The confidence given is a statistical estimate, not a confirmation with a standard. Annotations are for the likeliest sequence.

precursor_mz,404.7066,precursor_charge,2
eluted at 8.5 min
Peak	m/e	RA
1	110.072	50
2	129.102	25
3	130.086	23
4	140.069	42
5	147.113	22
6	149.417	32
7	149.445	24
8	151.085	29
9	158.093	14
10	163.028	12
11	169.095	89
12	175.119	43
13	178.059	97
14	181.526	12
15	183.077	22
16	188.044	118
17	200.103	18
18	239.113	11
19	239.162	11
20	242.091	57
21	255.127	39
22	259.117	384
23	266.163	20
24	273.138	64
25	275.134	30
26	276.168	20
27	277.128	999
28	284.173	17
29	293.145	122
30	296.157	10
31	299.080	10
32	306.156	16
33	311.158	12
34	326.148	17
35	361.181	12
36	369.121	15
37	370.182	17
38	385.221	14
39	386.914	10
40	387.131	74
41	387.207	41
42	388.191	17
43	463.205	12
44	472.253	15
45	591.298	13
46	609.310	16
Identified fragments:
y1+ +K	147.11
y2+ +H	284.17
y3+ +T	385.22
y4+ +S	472.25
y5+ +H	609.31
b2+ +AQ	200.10
y1-H2O+	129.10
y1-NH3+	130.09
y2-H2O+	266.16
y5-H2O+	591.30
y5-H2O++	296.16
b2-NH3+	183.08
imm H	110.07
Peptide: AQHSTHK
ID confidence: fairly high
Competing matches: none
Elemental formula: C33H53N13O11; Calculated monoisotopic mass: 807.3987 Da; Precursor error: -0.1 ppm; Intensity explained: 10%; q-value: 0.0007; Protein's organism: Drosophila melanogaster; Neutral mass: 807.399 Da; Order taken from the database: A1-Q2

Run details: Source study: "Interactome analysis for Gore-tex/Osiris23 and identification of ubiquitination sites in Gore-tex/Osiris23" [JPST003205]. The biological material was derived from Drosophila melanogaster. The sample: strain: Schneider 2 (S2) cells; material: cultured cells; medium: Sf-900II serum-free medium. Peptides were generated by digestion with trypsin.